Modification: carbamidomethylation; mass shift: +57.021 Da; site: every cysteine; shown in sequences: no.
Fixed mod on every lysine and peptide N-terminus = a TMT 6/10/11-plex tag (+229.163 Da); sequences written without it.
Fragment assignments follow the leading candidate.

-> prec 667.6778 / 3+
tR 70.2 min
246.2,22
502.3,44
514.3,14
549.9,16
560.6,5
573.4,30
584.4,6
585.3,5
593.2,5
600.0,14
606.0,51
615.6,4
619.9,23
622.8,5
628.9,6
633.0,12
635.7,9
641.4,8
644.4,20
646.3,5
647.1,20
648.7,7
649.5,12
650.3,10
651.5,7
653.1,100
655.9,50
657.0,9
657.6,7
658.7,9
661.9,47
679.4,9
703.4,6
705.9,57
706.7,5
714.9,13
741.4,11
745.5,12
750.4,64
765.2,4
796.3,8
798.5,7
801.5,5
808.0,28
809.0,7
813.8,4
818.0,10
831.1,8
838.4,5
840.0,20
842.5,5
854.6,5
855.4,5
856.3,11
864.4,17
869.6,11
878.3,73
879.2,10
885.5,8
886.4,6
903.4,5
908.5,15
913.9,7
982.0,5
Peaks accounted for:
502.3 y4
514.3 b9^2
549.9 b10^2
573.4 y5
619.9 b12-18^2
628.9 b12^2
644.4 y6 or y13^2
657.6 b5
661.9 precursor-18^3
679.4 b13^2
705.9 b14-18^2
714.9 b14^2
741.4 b15-18^2
745.5 y7
750.4 b15^2
798.5 y8-18
842.5 b7
903.4 y9
Hits: {"AGEGLGQQGASATAAPETR": "fairly confident"}
PTMs: only the fixed ones
Monoisotopic mass: 2000.0126 Da
Matched intensity: 37%
Source protein: Ras-related protein Rab-32 (Rab32, Q9CZE3)
Taxon: Mus musculus

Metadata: This sample is of Mus musculus origin. Enzyme: trypsin. How were the ions fragmented? By CID. The fragment scans are low resolution (about ±0.5 m/z).